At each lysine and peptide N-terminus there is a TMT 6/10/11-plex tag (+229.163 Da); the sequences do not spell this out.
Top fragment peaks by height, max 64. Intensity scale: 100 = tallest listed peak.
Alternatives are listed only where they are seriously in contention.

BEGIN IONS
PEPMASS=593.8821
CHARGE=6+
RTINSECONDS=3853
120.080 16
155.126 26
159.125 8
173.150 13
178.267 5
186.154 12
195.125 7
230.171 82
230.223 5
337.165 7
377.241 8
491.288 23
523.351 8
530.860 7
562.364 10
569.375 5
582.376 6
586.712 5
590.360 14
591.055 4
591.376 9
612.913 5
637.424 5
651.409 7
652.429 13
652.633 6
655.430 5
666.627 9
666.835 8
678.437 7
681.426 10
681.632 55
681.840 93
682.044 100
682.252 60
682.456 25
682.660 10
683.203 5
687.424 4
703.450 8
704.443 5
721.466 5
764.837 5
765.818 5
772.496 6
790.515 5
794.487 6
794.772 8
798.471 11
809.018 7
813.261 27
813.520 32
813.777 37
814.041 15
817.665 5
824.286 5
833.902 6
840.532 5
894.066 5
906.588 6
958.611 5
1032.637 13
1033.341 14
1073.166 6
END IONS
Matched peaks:
y2: 523.351
y3: 651.409
y4: 798.471
b1: 377.241
b2: 491.288
b3: 590.360
b4: 703.450
b5++: 530.860
a3: 562.364
precursor-NH3^6: 591.055
immonium F: 120.080
intact tag: 230.171
Suggested sequence: FNVLKVTKAAGTKKQFQKF
Estimated confidence: very likely, 90%
Next best: none
PTMs: only the fixed ones
Elemental formula: C151[13C]24H287N33[15N]6O37
Error: +2.4 ppm
Order not fixed by the main ion series: V6-Q15, K18-F19

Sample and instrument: Species in the dataset: Homo sapiens and Rattus norvegicus. The sample was digested using Arg-C. Peptides were fragmented with HCD and the spectra were recorded on Orbitrap Fusion Lumos.